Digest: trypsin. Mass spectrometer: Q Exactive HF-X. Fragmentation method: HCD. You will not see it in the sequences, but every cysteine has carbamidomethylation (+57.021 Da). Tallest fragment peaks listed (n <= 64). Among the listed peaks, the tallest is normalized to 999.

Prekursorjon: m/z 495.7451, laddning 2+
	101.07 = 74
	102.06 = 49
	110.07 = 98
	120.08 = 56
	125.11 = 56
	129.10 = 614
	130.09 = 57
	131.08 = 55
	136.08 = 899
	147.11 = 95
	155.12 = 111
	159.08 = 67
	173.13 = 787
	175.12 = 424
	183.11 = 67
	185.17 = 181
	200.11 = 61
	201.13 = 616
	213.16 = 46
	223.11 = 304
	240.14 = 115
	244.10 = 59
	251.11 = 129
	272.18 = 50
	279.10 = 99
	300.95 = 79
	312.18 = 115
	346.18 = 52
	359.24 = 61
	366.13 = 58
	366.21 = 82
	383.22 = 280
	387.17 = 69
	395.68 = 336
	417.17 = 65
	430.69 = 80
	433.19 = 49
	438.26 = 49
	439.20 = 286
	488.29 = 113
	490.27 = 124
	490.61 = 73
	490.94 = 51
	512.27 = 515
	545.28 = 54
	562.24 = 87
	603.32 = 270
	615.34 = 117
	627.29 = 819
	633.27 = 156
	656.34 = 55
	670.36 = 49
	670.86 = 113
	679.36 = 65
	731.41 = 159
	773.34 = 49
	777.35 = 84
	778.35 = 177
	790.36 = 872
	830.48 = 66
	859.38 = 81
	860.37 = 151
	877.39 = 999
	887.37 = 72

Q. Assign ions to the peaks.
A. [(175.12, "y1 +R"), (312.18, "y2 +H"), (383.22, "y3 +A"), (512.27, "y4 +E"), (627.29, "y5 +D"), (790.36, "y6 +Y"), (395.68, "y6(2+)"), (877.39, "y7 +S"), (439.20, "y7(2+)"), (201.13, "b2 +LS"), (773.34, "y6-NH3"), (387.17, "y6-NH3(2+)"), (859.38, "y7-H2O"), (860.37, "y7-NH3"), (430.69, "y7-NH3(2+)"), (183.11, "b2-H2O"), (346.18, "b3-H2O"), (173.13, "a2"), (223.11, "int. SY-CO"), (251.11, "int. SY"), (279.10, "int. YD"), (366.13, "int. SYD"), (102.06, "imm. E"), (110.07, "imm. H"), (136.08, "imm. Y")]

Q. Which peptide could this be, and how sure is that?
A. LSYDEAHR
Assignment confidence: fairly confident
Not ruled out: none in contention
Further peaks fit a co-eluting peptide: KQAQEAVKDEAIR (3+, m/z 495.95): y3 359.24, y4 488.29, y5 603.32, y6 731.41, y7 830.48